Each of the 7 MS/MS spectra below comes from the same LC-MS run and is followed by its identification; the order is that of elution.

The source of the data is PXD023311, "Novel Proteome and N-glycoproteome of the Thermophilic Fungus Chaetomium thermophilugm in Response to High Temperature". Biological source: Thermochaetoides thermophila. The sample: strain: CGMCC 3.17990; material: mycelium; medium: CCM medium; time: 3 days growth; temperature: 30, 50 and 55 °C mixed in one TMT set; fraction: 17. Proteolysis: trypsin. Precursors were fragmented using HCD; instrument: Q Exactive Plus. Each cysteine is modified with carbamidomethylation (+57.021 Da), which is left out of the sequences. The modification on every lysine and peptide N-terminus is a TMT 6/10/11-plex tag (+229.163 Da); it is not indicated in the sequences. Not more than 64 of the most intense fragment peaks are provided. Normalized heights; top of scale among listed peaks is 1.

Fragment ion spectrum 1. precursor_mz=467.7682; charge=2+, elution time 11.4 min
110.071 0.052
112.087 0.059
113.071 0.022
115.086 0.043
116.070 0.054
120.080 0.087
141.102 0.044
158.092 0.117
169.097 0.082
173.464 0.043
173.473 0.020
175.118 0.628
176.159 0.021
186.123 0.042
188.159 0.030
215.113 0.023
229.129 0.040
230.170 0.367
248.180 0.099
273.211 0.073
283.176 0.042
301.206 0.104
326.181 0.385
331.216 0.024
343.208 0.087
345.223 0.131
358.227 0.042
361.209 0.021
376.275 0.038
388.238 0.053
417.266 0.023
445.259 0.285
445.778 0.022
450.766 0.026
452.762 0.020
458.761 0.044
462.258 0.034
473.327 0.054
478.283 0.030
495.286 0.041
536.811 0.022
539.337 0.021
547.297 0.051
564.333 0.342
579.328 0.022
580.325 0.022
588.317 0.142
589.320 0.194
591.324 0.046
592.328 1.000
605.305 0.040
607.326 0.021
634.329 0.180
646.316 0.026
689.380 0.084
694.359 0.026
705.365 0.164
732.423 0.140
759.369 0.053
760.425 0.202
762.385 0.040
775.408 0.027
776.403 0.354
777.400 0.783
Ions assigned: imm R-NH3 (112.087), imm F (120.080), PA-CO internal (141.102), y1-NH3 (158.092), PA internal (169.097), y1 (175.118), y2-NH3 (229.129), intact tag (230.170), a1 (273.211), b1 (301.206), y3-NH3 (326.181), y3 (343.208), b2 (388.238), a3 (417.266), b3 (445.259), p-H2O++ (458.761), y5 (547.297), a4 (564.333), b4 (592.328), y6 (634.329), b5 (689.380)
Candidate: ASGFPAR, 99%
Chemical formula: C39[13C]4H68N11[15N]O11
Mass error: -1.8 ppm
Backbone bonds with an ion: 6 of 6

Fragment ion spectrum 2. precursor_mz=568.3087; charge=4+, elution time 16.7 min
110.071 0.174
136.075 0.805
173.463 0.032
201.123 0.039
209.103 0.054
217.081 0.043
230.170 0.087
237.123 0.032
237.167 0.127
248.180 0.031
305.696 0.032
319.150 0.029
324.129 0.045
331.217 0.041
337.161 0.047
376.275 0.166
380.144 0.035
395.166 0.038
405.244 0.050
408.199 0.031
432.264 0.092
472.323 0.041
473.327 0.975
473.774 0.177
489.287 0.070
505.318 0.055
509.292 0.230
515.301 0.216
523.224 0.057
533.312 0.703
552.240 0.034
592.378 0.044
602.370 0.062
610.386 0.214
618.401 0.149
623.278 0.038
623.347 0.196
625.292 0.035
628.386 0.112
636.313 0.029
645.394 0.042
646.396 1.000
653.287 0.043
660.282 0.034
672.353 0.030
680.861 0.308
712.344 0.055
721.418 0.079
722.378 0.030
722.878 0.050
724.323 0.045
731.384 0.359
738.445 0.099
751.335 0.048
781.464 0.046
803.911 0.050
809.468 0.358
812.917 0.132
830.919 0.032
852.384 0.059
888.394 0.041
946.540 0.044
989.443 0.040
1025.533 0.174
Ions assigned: imm H (110.071), imm Y (136.075), AH internal (209.103), TD internal (217.081), intact tag (230.170), y2++ (237.167), y3++ (305.696), DAH internal (324.129), b1 (331.217), HAQ internal (337.161), y1 (376.275), YTD internal (380.144), DAHA internal (395.166), y5++ (405.244), AHAQ internal (408.199), b2 (432.264), y2 (473.327), y6++ (473.774), a3 (505.318), y7++ (509.292), b3-H2O (515.301), b3 (533.312), y3-H2O (592.378), y3 (610.386), a4 (618.401), y9++ (623.347), b4-H2O (628.386), b4 (646.396), y10-NH3++ (672.353), y10++ (680.861), y4-NH3 (721.418), y11-NH3++ (722.878), y4 (738.445), y12-H2O++ (803.911), y12++ (812.917), b13++ (830.919), y6 (946.540), b7 (1025.533)
Candidate: TTTLYTDIDAHAQHPK, 99%
Chemical formula: C95[13C]8H162N24[15N]2O31
Mass error: -2.3 ppm
Backbone bonds with an ion: 13 of 15

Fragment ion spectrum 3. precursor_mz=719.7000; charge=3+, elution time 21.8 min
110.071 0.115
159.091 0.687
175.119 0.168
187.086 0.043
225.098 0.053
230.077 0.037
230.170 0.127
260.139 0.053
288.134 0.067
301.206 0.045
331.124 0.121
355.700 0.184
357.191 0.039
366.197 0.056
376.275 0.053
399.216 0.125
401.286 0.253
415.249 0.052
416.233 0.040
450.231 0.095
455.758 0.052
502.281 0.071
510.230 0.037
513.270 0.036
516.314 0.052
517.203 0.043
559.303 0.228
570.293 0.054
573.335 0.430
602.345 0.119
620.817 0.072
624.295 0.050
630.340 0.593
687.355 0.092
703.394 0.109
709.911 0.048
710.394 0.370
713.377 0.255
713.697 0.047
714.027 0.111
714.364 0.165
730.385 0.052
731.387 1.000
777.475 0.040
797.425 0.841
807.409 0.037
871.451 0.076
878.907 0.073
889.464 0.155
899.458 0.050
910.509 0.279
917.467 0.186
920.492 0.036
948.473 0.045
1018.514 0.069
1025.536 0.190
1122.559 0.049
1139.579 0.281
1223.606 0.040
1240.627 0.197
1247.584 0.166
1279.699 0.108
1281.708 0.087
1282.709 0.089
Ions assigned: imm H (110.071), imm W (159.091), y1 (175.119), SH internal (225.098), ND internal (230.077), intact tag (230.170), TW-CO internal (260.139), TW internal (288.134), b1 (301.206), TND internal (331.124), y6++ (355.700), y7++ (399.216), y3 (401.286), b2 (415.249), y8++ (455.758), b3 (502.281), y9++ (513.270), y4 (516.314), WTND internal (517.203), b4 (559.303), y10++ (570.293), y5 (573.335), a5 (602.345), y11++ (620.817), b5 (630.340), a6 (703.394), y6 (710.394), b6-H2O (713.377), p-H2O+++ (713.697), p-NH3+++ (714.027), b6-NH3 (714.364), b6 (731.387), y7 (797.425), b15++ (878.907), b7-H2O (899.458), y8 (910.509), b7 (917.467), b8 (1018.514), y9 (1025.536), y10-NH3 (1122.559), y10 (1139.579), y11-NH3 (1223.606), y11 (1240.627), b10 (1247.584)
Candidate: ANSGATWTNDISHGDLIR, 99%
Chemical formula: C89[13C]4H146N27[15N]O31
Mass error: -1.5 ppm
Backbone bonds with an ion: 16 of 17

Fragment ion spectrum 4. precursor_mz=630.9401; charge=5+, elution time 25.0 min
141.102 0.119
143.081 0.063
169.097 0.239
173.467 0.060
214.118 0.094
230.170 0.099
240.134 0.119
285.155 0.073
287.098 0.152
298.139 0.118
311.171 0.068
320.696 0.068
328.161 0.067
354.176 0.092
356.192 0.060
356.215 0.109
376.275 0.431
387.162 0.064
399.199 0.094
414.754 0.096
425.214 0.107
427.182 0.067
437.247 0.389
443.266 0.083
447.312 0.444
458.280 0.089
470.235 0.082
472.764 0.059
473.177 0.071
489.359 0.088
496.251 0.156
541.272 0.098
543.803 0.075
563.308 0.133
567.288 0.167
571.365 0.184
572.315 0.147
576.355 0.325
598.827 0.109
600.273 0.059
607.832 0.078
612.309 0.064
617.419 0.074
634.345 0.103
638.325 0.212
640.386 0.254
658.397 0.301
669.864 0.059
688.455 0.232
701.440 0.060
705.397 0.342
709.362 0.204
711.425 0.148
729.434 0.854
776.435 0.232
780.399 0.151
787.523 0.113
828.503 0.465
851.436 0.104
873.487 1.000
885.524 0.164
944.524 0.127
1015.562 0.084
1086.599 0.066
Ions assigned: AP-CO internal (141.102), AA internal (143.081), AP internal (169.097), AAA internal (214.118), intact tag (230.170), AAP internal (240.134), AAAA internal (285.155), PAE internal (298.139), AAAP internal (311.171), PAAGG internal (354.176), y1 (376.275), PAAGGA internal (425.214), PAEE internal (427.182), y6++ (437.247), y2 (447.312), b2 (458.280), y7++ (472.764), y9++ (543.803), b3 (571.365), y3 (576.355), b4-H2O (640.386), b4 (658.397), a5 (701.440), y4 (705.397), b5-H2O (711.425), b5 (729.434), y5 (776.435), b6 (828.503), y6 (873.487), b7 (885.524), y7 (944.524), y8 (1015.562), b10 (1086.599)
Candidate: DLLSAVGSGGGAAAAPAAGGAAAAAAAPAEEAK, 99%
Chemical formula: C129[13C]8H226N36[15N]2O46
Mass error: -2.6 ppm
Backbone bonds with an ion: 16 of 32

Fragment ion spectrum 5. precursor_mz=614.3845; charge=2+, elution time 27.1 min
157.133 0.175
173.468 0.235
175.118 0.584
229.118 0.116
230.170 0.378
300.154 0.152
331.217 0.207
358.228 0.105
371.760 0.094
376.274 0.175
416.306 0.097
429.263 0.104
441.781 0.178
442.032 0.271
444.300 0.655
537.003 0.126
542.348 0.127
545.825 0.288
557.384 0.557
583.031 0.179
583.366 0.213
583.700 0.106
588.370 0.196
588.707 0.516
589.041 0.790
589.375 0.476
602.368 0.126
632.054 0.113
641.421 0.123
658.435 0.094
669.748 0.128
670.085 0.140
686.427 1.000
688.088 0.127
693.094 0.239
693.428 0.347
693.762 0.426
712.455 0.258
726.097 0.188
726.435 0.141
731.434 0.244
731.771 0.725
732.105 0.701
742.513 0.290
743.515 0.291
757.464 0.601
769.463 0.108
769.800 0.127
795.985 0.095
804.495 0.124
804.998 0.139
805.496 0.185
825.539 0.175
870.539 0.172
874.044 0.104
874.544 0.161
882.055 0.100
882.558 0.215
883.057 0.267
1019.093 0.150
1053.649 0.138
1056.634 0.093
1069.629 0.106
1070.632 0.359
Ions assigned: y1 (175.118), intact tag (230.170), b1 (358.228), b2 (429.263), b3 (542.348), b4 (641.421), b5 (712.455), b6 (825.539), y8 (870.539), b8 (1053.649)
Candidate: QAIVAILDR, 99%
Chemical formula: C52[13C]4H99N14[15N]O15
Mass error: -0.4 ppm
Backbone bonds with an ion: 7 of 8
Likely also present: TLLEAIDAIEPPKRPTDKPLR/5 at m/z 612.97, with b2 (444.300), b3 (557.384), b4 (686.427), y4 (742.513), b5 (757.464)

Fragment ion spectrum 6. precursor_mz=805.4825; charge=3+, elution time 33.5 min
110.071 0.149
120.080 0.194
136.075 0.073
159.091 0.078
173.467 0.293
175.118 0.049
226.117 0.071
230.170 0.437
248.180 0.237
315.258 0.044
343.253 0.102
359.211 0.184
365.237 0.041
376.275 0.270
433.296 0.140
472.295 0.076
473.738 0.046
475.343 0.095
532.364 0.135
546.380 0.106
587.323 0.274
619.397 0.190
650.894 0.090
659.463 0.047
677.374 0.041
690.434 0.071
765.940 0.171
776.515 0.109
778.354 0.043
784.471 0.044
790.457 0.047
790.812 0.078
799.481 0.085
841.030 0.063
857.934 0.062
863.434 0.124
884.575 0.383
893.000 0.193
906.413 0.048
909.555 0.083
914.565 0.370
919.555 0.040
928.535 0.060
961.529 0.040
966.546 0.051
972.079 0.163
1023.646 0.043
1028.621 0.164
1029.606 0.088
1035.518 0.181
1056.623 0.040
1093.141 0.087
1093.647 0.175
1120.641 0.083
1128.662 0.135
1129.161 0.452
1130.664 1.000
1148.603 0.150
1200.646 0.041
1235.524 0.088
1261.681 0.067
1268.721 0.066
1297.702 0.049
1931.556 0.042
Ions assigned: imm F (120.080), PGA internal (226.117), intact tag (230.170), b1 (359.211), y1 (376.275), y2 (433.296), b2 (472.295), y3 (546.380), b3 (587.323), y4 (659.463), b11++ (765.940), y13++ (776.515), p-H2O+++ (799.481), y14++ (841.030), b5 (863.434), y7 (884.575), y15++ (914.565), y16++ (972.079), y8-NH3 (1023.646), y17++ (1028.621), b7 (1035.518), b8 (1148.603), b9 (1261.681)
Candidate: ELDFETAIILRPGAILGK, 99%
Chemical formula: C106[13C]8H190N24[15N]2O30
Mass error: -3.9 ppm
Backbone bonds with an ion: 13 of 17

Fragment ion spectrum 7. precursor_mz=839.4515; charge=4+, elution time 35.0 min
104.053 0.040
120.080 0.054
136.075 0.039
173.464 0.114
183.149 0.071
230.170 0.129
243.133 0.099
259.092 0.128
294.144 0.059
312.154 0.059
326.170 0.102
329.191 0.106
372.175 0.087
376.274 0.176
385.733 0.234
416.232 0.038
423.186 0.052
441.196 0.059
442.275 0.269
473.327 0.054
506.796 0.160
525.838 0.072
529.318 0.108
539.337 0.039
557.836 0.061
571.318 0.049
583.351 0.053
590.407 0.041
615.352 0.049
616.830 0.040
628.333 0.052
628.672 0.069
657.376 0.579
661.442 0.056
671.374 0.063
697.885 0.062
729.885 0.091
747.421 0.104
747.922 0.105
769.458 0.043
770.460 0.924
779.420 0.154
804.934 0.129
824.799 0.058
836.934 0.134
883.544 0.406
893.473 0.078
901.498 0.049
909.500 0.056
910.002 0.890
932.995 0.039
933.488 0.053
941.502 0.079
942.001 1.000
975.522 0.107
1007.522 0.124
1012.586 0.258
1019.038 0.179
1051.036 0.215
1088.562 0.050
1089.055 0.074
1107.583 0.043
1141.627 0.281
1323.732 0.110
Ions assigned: imm M (104.053), imm Y (136.075), intact tag (230.170), IE internal (243.133), EE internal (259.092), PID internal (326.170), IEE internal (372.175), y1 (376.274), b2 (416.232), y5-CH4SO++ (525.838), b3 (529.318), y2 (539.337), y5++ (557.836), y6-CH4SO++ (583.351), y6++ (615.352), y12+++ (628.333), y12+++ iso1 (628.672), b4 (657.376), y8-CH4SO++ (697.885), y8++ (729.885), y9-CH4SO++ (747.421), y9-CH4SO++ iso1 (747.922), b5 (770.460), y9++ (779.420), y10-CH4SO++ (804.934), y10++ (836.934), b6 (883.544), y11++ (893.473), y12-CH4SO++ (910.002), y12-H2O++ (932.995), y12-NH3++ (933.488), y12++ (942.001), y13-CH4SO++ (975.522), y13++ (1007.522), b7 (1012.586), y14-CH4SO++ (1019.038), y14++ (1051.036), y15++ (1107.583), b8 (1141.627), b10-H2O (1323.732)
Candidate: DALQIIEEISMPIDVNDDKAM[Oxidation]YK, 99%
Chemical formula: C139[13C]12H247N30[15N]3O47S2
Mass error: +1.8 ppm
Backbone bonds with an ion: 18 of 22